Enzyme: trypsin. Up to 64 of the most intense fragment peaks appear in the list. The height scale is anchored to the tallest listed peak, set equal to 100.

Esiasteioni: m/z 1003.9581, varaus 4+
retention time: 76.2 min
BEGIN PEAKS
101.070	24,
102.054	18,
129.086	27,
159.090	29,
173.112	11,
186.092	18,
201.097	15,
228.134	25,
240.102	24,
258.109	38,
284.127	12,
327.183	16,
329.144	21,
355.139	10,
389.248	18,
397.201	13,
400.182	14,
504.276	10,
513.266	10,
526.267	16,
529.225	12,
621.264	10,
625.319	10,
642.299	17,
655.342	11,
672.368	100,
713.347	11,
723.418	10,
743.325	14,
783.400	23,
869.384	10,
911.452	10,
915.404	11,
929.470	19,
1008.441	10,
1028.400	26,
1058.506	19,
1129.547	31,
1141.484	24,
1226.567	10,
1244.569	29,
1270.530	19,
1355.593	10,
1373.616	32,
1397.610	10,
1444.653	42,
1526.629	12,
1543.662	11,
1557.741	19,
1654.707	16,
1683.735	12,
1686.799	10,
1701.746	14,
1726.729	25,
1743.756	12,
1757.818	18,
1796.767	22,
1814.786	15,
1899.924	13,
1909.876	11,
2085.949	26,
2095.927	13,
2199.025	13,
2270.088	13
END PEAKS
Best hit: QGWGDDEKELEQEQAAIADAAAELAEDAEEQPADNKK - 90%
Mods: none; Theoretical neutral mass: 4011.8094 Da; Matched intensity: 71%; Bonds covered: 16 of 36; Neutral mass: 4011.803 Da
Annotation:
389.248,y3 +NKK
504.276,y4 +D
672.368,y6 +PA
929.470,y8 +EQ
1058.506,y9 +E
1129.547,y10 +A
1244.569,y11 +D
1373.616,y12 +E
1444.653,y13 +A
1557.741,y14 +L
1686.799,y15 +E
1757.818,y16 +A
1899.924,y18 +AA
2085.949,y20 +AD
2199.025,y21 +I
2270.088,y22 +A
1743.756,b15
1814.786,b16 +A
655.342,y6-NH3
783.400,y7-NH3
911.452,y8-H2O
1226.567,y11-H2O
1355.593,y12-H2O
355.139,b3-NH3
1028.400,b9-NH3
1141.484,b10-NH3
1270.530,b11-NH3
1397.610,b12-H2O
1526.629,b13-H2O
1654.707,b14-H2O
1726.729,b15-NH3
1796.767,b16-H2O
1909.876,b17-H2O
2095.927,b19-H2O
101.070,a1
258.109,EQ internal
329.144,EQA internal
400.182,EQAA internal
102.054,E immonium
159.090,W immonium